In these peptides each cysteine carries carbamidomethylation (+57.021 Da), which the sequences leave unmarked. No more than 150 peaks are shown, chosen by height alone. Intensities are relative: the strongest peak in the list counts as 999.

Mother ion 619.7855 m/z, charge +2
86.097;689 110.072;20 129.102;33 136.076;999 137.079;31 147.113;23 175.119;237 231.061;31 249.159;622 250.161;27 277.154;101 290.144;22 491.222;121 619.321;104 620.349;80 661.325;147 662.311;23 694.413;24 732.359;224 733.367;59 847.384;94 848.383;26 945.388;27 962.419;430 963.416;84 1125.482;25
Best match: LYN[Deamidated]DAGISNDR (confidence 0.40)
Peak identities:
* 86.097 = immonium L/I
* 136.076 = immonium Y
* 137.079 = immonium Y 13C
* 175.119 = y1
* 231.061 = int. N[Deamidated]D
* 249.159 = a2
* 250.161 = a2 13C
* 277.154 = b2
* 290.144 = y2
* 491.222 = y4
* 661.325 = y6
* 732.359 = y7
* 733.367 = y7 13C
* 847.384 = y8
* 848.383 = y8 13C
* 945.388 = y9-17
* 962.419 = y9
* 963.416 = y9 13C
* 1125.482 = y10

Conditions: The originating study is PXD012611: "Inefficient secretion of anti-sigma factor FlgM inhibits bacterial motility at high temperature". Sample organism: Escherichia coli. Experimental condition: run type: fraction series; material: cells; pool: peptides of all growth temperatures (37°C and 42°C); extract: high pH reversed-phase peptide fraction. Digestion enzyme: trypsin. The spectra were recorded on Q Exactive.